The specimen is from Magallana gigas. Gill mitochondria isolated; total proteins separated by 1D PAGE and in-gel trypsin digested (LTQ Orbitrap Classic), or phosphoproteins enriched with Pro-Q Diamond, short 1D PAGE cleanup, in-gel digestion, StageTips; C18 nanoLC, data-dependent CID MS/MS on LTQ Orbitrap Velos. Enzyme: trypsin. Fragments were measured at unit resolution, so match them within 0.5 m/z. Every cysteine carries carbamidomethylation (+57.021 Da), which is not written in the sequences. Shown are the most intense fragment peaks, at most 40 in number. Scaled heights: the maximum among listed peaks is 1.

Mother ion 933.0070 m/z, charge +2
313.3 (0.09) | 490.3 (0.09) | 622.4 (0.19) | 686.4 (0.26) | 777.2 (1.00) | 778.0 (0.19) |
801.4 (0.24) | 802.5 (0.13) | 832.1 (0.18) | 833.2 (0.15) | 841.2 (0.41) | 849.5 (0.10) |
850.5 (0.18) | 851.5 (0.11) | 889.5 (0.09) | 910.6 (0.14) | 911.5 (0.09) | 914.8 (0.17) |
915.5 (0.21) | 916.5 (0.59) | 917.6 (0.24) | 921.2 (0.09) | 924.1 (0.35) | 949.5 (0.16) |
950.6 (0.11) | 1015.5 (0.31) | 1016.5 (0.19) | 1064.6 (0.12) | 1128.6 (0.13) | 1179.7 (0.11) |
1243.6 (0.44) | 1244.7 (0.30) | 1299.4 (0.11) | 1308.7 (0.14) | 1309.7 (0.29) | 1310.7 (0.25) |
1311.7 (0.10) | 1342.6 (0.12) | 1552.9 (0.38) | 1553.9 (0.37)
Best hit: AIQPLVDLVDDPVSEVR (high, 99%)
Modifications: none | Mass error: +2.8 ppm | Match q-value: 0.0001 | Precursor neutral mass: 1863.999 Da | Order taken from the database: A1-I2, P4-L5, P12-V13, S14-R17
Marked peaks:
313.3	b3
490.3	y4
622.4	b6
686.4	y6
777.2	y14 2+
801.4	y7
802.5	y7 13C
832.1	y15-H2O 2+
841.2	y15 2+
850.5	b8
851.5	b8 13C
916.5	y8
917.6	y8 13C
924.1	precursor-H2O 2+
949.5	b9
950.6	b9 13C
1015.5	y9
1016.5	y9 13C
1064.6	b10
1128.6	y10
1179.7	b11
1243.6	y11
1244.7	y11 13C
1342.6	y12
1552.9	y14
1553.9	y14 13C